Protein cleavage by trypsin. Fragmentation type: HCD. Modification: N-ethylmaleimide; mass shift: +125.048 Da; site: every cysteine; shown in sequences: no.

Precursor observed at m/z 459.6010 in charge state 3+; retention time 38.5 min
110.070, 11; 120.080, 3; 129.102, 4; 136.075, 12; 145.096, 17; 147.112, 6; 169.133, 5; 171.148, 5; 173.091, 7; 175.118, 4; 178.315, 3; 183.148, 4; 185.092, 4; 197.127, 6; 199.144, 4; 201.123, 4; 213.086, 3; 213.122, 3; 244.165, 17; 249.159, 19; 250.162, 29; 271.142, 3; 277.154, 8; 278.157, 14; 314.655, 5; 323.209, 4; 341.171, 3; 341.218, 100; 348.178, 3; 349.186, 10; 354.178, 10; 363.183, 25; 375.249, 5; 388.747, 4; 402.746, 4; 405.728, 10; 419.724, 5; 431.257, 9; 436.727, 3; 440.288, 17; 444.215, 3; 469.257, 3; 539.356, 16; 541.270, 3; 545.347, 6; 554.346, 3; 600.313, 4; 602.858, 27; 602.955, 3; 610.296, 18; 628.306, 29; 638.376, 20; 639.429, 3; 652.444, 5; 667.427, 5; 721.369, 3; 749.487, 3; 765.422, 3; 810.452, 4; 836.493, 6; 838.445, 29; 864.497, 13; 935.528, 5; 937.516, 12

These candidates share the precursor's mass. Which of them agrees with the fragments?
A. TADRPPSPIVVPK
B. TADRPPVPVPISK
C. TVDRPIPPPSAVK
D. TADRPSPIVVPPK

D: TADRPSPIVVPPK.

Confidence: 0.99
Marked peaks: y1 (147.11), y2 (244.17), y3 (341.22), y4 (440.29), y5 (539.36), y6 (652.44), y7 (749.49), y7(2+) (375.25), y10(2+) (545.35), y11(2+) (602.86), y12(2+) (638.38), b2 (173.09), b4 (444.22), b5 (541.27), b5(2+) (271.14), b6 (628.31), b6(2+) (314.66), b7(2+) (363.18), b8 (838.45), b8(2+) (419.72), b9 (937.52), b9(2+) (469.26), y1-H2O (129.10), y3-H2O (323.21), b6-H2O (610.30), b7-H2O(2+) (354.18), a2 (145.10), a6 (600.31), a8 (810.45), int VP-CO (169.13), int VV-CO (171.15), int PS (185.09), int VP (197.13), int VV (199.14)